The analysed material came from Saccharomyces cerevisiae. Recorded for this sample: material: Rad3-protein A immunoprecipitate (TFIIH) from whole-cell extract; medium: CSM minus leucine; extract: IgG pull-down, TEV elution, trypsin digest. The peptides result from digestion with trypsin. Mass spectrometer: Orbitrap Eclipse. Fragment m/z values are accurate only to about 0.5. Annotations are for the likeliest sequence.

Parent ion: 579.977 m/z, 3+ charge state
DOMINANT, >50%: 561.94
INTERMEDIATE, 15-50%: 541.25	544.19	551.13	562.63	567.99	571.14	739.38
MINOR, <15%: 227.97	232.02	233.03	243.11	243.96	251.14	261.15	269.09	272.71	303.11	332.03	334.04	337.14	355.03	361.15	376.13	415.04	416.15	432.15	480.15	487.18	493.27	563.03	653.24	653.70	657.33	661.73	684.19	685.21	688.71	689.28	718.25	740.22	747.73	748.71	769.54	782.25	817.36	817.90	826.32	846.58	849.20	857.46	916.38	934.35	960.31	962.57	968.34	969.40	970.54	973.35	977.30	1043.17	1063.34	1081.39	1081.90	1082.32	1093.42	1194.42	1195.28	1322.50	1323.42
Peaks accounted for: 303.11 (y2 +QR) | 416.15 (y3 +I) | 544.19 (y4 +Q) | 272.71 (y4^2) | 657.33 (y5 +L) | 739.38 (y12^2) | 968.34 (b8) | 1081.39 (b9 +L) | 541.25 (b9^2) | 1322.50 (b11 +LQ) | 661.73 (b11^2) | 718.25 (b12^2 +I) | 782.25 (b13^2 +Q) | 233.03 (a2) | 653.24 (b11-H2O^2 or b11-NH3^2) | 969.40 (b8 13C) | 1323.42 (b11 13C)
Peptide call: FISYVDDQLLQIQR
How sure: 0.90
PTMs: none | Molecular formula: C79H124N20O24 | Explained intensity: 27% | Backbone bonds with an ion: 7 of 13 | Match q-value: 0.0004 | Source protein: General transcription and DNA repair factor IIH subunit TFB6 (TFB6, Q08816) | Protein positions: 138-151 | Species: Saccharomyces cerevisiae | Neutral mass: 1736.909 Da | Residues whose order the peaks leave open: F1-I2, S3-Q8